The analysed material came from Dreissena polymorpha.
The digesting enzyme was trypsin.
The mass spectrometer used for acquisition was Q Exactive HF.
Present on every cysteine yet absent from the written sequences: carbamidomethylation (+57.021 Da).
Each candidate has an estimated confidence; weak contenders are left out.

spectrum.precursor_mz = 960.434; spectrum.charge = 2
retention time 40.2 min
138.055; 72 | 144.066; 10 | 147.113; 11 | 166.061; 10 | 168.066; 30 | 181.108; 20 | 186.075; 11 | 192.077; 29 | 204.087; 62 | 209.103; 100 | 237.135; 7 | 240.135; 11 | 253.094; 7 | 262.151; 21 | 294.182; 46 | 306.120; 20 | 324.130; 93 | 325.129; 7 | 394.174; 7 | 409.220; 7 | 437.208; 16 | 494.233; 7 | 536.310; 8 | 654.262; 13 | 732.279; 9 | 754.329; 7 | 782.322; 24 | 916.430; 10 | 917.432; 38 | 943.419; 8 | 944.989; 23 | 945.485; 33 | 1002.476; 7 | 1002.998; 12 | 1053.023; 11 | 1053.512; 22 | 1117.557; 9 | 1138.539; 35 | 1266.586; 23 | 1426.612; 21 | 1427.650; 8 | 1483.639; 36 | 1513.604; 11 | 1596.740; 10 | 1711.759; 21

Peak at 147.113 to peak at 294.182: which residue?
Subtraction gives 147.069, which matches the residue mass of phenylalanine (F) (147.068).

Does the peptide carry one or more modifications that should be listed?
No.

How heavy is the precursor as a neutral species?
The m/z less the proton mass (1.00728), all multiplied by 2, is 1918.853 Da.

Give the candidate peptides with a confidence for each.
AHDLGCGAGGGTNSEEIFK, 0.99

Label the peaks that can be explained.
  209.10 b2
  324.13 b3
  294.18 y2
  1483.64 y15
  1138.54 y11
  782.32 b8
  1266.59 y13
  1426.61 y14
  1711.76 y17
  181.11 a2
  306.12 b3-18
  437.21 b4
  654.26 b6
  147.11 y1
  1513.60 b16
  1596.74 y16
  536.31 y4
  754.33 a8
  253.09 int HD
  494.23 b5
  409.22 a4